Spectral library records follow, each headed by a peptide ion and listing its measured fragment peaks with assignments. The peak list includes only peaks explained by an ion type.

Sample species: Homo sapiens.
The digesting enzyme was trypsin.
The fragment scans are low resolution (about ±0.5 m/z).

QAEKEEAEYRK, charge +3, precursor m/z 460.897
200.2 2 b2
233.8 11 y3++
311.2 6 b3-H2O
333.8 19 y5++
398.4 16 y6++
412.2 52 b10+++
449.3 65 b8-H2O++ or y3-NH3
455.2 100 parent-H2O+++
466.5 19 y3
526.9 21 y8++
591.6 9 y9++
595.4 9 y4
618.2 24 b10++ or y10-H2O++
666.6 4 y5
795.5 3 y6
How sure: 0.99

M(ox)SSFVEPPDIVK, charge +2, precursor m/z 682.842
235.0 11 b2
322.3 6 b3
451.3 10 b4-H2O
550.3 14 b5-H2O
568.3 18 b5
668.4 100 y6
669.4 31 y6 M+1
673.5 52 parent-H2O++
779.5 11 y7-H2O
797.5 35 y7
798.4 10 y7 M+1
896.6 32 y8
897.5 11 y8 M+1
1043.9 15 y9
1101.6 8 b10-H2O
1119.5 7 b10
How sure: 0.99

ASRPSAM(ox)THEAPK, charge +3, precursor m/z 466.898
147.1 5 y1
341.6 12 y6++
359.5 13 b7++
450.8 14 y8++
461.0 63 parent-H2O+++
533.7 17 b10-H2O++ or y10-H2O++
543.0 36 y10++ or b10++
569.7 36 b11-NH3++ or b11-H2O++
578.5 100 b11++
617.8 25 b12-H2O++
626.7 34 b12++
682.4 7 y6
818.6 7 b8
829.4 3 y7
How sure: 0.99